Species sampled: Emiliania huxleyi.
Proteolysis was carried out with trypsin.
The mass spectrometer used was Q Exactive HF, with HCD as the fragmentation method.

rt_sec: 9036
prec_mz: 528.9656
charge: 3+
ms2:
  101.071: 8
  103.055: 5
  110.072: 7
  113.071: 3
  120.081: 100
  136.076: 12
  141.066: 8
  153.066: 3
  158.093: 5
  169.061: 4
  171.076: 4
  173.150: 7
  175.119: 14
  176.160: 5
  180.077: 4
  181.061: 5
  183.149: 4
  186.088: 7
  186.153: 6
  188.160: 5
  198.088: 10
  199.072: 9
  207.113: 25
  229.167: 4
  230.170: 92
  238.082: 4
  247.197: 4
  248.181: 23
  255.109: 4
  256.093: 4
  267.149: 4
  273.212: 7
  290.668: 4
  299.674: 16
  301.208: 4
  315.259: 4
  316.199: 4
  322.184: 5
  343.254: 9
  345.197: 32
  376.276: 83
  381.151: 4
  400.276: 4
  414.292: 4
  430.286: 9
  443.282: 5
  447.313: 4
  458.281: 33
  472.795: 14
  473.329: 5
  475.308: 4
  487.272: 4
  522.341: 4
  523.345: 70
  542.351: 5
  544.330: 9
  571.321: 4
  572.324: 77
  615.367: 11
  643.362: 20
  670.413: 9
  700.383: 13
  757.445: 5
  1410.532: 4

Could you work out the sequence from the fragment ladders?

The neutral mass calculated from the precursor m/z 528.9656 and charge 3+ is 1583.875 Da.

For the y series, read from the C-terminus and start from water plus a proton (19.018):
y1 376.276: +357.258 = K(+229.16)
y2 523.345: +147.069 = F
y3 670.413: +147.068 = F
y4 757.445: +87.032 = S
Step from the final y ion to the whole peptide (MH+): 827.44 = a gap that this step does not resolve

b-ion ladder, read starting at the N-terminus, from a single proton (1.007):
b1 345.197: +344.190 = D with the terminal +229.16
b2 458.281: +113.084 = L/I
b3 572.324: +114.043 = N
b4 643.362: +71.038 = A
b5 700.383: +57.021 = G

Between the cleavages of b 700.383 and y 757.445, by the precursor mass: 128.06 = Q

[TMT6plex]-DLNAGQSFFK[TMT6plex] matches; calculated mass 1583.871 Da. These steps cannot tell L from I.

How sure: confident, 99%
Annotation:
ion	m/z
immonium Q	101.071
immonium F	120.081
internal NA-CO	158.093
internal NA	186.088
cleaved tag	230.170
b1	345.197
y1	376.276
a2	430.286
b2	458.281
y2	523.345
a3	544.330
b3	572.324
a4	615.367
b4	643.362
y3	670.413
b5	700.383
y4	757.445